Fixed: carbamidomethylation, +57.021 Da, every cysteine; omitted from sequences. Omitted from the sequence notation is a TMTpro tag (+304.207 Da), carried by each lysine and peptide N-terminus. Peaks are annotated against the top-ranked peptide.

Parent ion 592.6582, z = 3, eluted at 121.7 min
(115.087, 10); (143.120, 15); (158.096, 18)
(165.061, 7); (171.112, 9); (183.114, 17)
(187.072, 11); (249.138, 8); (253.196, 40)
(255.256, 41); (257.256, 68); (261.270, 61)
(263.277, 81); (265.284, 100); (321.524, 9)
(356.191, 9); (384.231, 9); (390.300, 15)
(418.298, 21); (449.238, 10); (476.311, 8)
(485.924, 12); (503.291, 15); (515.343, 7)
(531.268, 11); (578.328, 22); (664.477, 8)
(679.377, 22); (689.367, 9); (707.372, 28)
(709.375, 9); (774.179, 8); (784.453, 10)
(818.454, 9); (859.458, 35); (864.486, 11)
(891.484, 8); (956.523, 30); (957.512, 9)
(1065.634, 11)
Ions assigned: y8 at 859.46 | y9 at 956.52 | b3 at 707.37 | a3 at 679.38 | b2 at 578.33 | b1 at 418.30 | y4 at 503.29 | a1 at 390.30 | y6 at 689.37
Hits:
* ICELPGLADQVTR, 99%
Elemental formula: C70[13C]7H131N19[15N]2O24S | Calculated monoisotopic mass: 1774.9572 Da | Mass error: -2.5 ppm | Bond coverage: 7 of 12 | From protein: Mitochondrial antiviral-signaling protein (Mavs, A0A9J7G5L5) | Protein positions: 78-90 | Taxon: Cricetulus griseus | Residues whose order the peaks leave open: G6-L7, A8-D9, Q10-R13

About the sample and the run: The sample was obtained from Cricetulus griseus. Recorded for this sample: run type: fraction series; strain: CHO-K1 GS; material: cells; extract: tryptic peptides, high pH reversed-phase fraction; fraction: fraction 2. Digestion was done with trypsin. Instrument = timsTOF Pro.